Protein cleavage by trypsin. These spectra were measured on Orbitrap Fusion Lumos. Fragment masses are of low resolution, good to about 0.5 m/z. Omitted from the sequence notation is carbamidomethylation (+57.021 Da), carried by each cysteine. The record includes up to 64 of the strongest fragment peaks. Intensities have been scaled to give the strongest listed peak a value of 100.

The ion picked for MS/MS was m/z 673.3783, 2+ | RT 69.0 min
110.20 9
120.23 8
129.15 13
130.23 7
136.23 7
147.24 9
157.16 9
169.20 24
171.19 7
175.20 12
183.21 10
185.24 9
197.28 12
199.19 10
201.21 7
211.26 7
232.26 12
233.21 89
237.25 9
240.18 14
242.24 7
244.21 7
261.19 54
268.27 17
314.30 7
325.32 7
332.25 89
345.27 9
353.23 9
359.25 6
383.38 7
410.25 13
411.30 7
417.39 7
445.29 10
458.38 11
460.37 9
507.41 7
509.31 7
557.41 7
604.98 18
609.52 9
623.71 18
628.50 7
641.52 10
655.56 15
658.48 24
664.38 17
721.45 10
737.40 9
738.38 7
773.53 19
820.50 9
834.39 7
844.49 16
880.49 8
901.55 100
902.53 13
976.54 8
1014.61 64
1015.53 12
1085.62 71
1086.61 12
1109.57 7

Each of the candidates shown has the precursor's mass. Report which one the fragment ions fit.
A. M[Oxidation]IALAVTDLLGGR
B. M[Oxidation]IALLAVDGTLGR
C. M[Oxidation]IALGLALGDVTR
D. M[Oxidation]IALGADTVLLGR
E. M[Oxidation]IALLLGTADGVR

Choice D (M[Oxidation]IALGADTVLLGR). Matching b and y ions: 9 for A, 11 for B, 9 for C, 15 for D and 9 for E.

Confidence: 0.99
Fragment matches: 120.23: a1; 157.16: y1-H2O; 175.20: y1; 232.26: y2; 233.21: a2; 261.19: b2; 314.30: b3-H2O; 332.25: b3; 345.27: y3; 417.39: a4; 445.29: b4; 458.38: y4; 557.41: y5; 658.48: y6; 664.38: p-H2O++; 773.53: y7; 844.49: y8; 901.55: y9; 902.53: y9 iso1; 1014.61: y10; 1015.53: y10 iso1; 1085.62: y11; 1086.61: y11 iso1